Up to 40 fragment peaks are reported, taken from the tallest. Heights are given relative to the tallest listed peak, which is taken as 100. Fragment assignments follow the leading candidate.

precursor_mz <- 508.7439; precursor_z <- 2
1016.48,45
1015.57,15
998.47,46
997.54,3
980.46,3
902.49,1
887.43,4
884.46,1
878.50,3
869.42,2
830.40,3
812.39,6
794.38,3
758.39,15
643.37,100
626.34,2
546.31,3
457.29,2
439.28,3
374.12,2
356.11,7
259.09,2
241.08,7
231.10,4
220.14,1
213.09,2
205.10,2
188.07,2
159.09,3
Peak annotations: y1+ at 205.10, y4+ at 546.31, y5+ at 643.37, y6+ at 758.39, y7+ at 887.43, b2+ at 259.09, b3+ at 374.12, b7+ at 812.39, y5-NH3+ at 626.34, y7-H2O+ at 869.42, b2-H2O+ at 241.08, b3-H2O+ at 356.11, b7-H2O+ at 794.38, a2+ at 231.10, prec+ at 1016.48, int DP at 213.09, int PGRK at 439.28, imm(W) at 159.09
Sequence: EEDPGRKW
P(correct): 0.99
Other candidates: n/a
Elemental formula: C44H65N13O15
Precursor error: +0.9 ppm
Bond coverage: 5 of 7
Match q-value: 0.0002
Measured neutral mass: 1015.473 Da
Residues whose order the peaks leave open: G5-K7

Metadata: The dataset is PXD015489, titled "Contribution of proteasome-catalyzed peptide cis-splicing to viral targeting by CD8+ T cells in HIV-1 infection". The sample was sourced from Homo sapiens. Recorded for this sample: strain: C8166; material: T cell line cells; treatment: HIV-1 IIIB infection; extract: HLA class I-bound peptides (W6/32 immunoprecipitation). Peptides analyzed as is, no protease digest. Tandem mass spectra were obtained on Orbitrap Fusion Lumos.